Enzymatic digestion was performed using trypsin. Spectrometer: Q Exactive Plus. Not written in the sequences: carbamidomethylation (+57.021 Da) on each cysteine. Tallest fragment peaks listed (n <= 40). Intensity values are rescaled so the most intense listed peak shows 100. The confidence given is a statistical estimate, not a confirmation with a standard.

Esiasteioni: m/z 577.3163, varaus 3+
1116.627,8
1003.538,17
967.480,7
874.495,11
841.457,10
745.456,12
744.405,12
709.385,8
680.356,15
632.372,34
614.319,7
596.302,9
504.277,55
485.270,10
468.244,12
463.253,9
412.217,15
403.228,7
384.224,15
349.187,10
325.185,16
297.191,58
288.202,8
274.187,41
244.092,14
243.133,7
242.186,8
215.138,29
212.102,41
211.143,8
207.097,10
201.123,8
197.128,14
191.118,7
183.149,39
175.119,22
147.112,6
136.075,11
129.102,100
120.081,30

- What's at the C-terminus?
  Arginine, R.

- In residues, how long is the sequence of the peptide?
  Number of residues: 14.

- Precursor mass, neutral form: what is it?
  Computed: 1728.927 Da. Method: (m/z − 1.00728) × 3.

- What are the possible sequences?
  ELKDQIEELKTEVR
How sure: very strong
Close rivals: none

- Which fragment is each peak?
  175.119 -> y1 | 274.187 -> y2 | 403.228 -> y3 | 504.277 -> y4 | 632.372 -> y5 | 745.456 -> y6 | 874.495 -> y7 | 1003.538 -> y8 | 1116.627 -> y9 | 680.356 -> y11++ | 744.405 -> y12++ | 243.133 -> b2 | 614.319 -> b5 | 468.244 -> b4-H2O | 596.302 -> b5-H2O | 709.385 -> b6-H2O | 967.480 -> b8-H2O | 215.138 -> a2 | 242.186 -> internal LK | 244.092 -> internal DQ | 485.270 -> internal LKDQ